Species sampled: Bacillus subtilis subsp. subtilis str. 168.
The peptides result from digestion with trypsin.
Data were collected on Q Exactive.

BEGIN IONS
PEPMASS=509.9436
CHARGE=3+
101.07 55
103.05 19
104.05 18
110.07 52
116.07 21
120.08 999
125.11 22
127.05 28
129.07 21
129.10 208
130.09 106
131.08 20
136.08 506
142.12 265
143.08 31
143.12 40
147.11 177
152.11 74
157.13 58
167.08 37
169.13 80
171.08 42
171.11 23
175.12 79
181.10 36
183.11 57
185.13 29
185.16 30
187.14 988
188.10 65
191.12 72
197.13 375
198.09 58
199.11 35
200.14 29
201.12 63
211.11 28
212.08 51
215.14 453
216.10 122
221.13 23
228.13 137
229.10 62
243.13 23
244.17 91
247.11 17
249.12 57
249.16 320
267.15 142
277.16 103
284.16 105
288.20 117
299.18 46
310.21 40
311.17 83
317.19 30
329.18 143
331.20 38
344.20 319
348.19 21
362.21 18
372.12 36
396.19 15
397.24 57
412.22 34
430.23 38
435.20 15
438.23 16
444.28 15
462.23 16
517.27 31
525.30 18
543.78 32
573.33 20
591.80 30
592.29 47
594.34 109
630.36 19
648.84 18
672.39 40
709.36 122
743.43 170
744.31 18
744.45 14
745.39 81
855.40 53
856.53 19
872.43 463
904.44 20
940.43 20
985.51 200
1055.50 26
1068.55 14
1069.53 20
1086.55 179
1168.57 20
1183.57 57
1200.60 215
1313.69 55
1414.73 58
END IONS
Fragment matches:
- 147.11: y1 +K
- 438.23: y3 +YQ
- 594.34: y4 +R
- 709.36: y5 +D
- 872.43: y6 +Y
- 985.51: y7 +L
- 1086.55: y8 +T
- 543.78: y8++
- 1200.60: y9 +N
- 1313.69: y10 +L
- 1414.73: y11 +T
- 215.14: b2 +IT
- 129.10: y1-H2O
- 130.09: y1-NH3
- 211.11: y3-NH3++
- 855.40: y6-NH3
- 1068.55: y8-H2O
- 1069.53: y8-NH3
- 1183.57: y9-NH3
- 591.80: y9-H2O++
- 592.29: y9-NH3++
- 197.13: b2-H2O
- 310.21: b3-H2O
- 525.30: b5-H2O
- 187.14: a2
- 188.10: NT-CO internal
- 198.09: NT-H2O internal
- 200.14: LN-CO internal
- 216.10: NT internal
- 228.13: LN internal
- 249.16: LY-CO internal
- 277.16: LY internal
- 311.17: TLN-H2O internal
- 329.18: TLN internal
- 430.23: TLNT internal
- 435.20: YDR internal
- 101.07: Q immonium
- 136.08: Y immonium
Suggested sequence: ITLNTLYDRYQK
Match confidence: 99%
Alternative assignments: nothing close
PTMs: none; Chemical formula: C69H110N18O21; Calculated monoisotopic mass: 1526.8093 Da; Explained intensity: 58%; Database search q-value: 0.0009; Protein match: Aryl-phospho-beta-D-glucosidase BglH (bglH, P40740); Taxon: Bacillus subtilis; Residues whose order the peaks leave open: Y10-Q11